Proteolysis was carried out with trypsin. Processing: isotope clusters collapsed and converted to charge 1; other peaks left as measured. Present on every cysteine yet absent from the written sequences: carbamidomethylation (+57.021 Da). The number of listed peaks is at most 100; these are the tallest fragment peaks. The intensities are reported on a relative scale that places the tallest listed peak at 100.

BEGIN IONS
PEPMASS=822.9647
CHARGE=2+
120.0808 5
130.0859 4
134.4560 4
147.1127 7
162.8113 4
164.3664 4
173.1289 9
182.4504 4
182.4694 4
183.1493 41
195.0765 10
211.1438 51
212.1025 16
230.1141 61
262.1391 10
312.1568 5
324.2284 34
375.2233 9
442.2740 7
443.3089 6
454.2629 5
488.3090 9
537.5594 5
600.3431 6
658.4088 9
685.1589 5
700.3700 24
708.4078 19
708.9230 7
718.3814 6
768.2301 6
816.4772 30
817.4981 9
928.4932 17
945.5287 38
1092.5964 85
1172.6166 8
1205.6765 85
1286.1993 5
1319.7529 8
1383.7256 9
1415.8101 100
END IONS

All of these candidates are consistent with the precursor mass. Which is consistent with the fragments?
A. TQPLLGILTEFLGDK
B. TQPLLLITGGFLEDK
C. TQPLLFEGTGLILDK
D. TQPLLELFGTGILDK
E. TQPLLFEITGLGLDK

Final answer: C, TQPLLFEGTGLILDK. Matches (b and y ions) = 7 for A, 7 for B, 12 for C, 9 for D and 10 for E.

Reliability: 0.99
Assignments: [(147.1127, "y_1 +K"), (262.1391, "y_2 +D"), (375.2233, "y_3 +L"), (488.3090, "y_4 +I"), (658.4088, "y_6 +GL"), (816.4772, "y_8 +GT"), (945.5287, "y_9 +E"), (1092.5964, "y_10 +F"), (1205.6765, "y_11 +L"), (1415.8101, "y_13 +PL"), (708.4078, "y_13(2+)"), (230.1141, "b_2 +TQ"), (130.0859, "y_1-17"), (928.4932, "y_9-17"), (212.1025, "b_2-18"), (183.1493, "PL-28 internal"), (211.1438, "PL internal"), (324.2284, "PLL internal"), (120.0808, "imm(F)")]